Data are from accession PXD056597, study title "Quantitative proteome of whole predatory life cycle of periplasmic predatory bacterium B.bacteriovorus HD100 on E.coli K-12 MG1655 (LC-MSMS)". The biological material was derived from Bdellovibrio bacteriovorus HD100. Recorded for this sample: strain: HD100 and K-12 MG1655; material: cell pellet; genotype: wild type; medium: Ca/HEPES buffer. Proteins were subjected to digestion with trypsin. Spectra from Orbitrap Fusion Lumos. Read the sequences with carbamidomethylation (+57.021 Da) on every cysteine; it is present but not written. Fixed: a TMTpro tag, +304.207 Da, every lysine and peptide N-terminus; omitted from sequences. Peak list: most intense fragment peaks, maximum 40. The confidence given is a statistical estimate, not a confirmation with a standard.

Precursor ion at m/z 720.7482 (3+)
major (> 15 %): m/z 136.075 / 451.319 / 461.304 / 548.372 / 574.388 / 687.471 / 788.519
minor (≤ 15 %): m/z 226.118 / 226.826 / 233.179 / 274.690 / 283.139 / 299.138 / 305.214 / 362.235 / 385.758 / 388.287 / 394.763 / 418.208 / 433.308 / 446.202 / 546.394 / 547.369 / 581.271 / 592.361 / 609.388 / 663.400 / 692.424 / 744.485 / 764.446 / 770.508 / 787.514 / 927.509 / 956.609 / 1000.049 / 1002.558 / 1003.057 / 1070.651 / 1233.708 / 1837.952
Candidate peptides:
  GVIITPAGGYYTDPK 90%
PTMs: only the fixed ones
Molecular formula: C88[13C]14H160N18[15N]4O28
Monoisotopic mass: 2159.2124 Da
Precursor error: +4.8 ppm
Intensity explained: 82%
Bond coverage: 12 of 14
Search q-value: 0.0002
Protein: Uncharacterized protein (Bd0401, Q6MQQ9)
Protein positions: 583-597
Taxon: Bdellovibrio bacteriovorus
Peak assignments:
mz,ion
451.319,y1
548.372,y2
274.690,y2²⁺
663.400,y3
764.446,y4
927.509,y5
362.235,b1
461.304,b2
574.388,b3
687.471,b4
788.519,b5
956.609,b7
1070.651,b9
1233.708,b10
770.508,b5-H2O
433.308,a2
546.394,a3
226.118,int. PAG
283.139,int. PAGG
446.202,int. PAGGY
136.075,Imm-Y
305.214,tag ion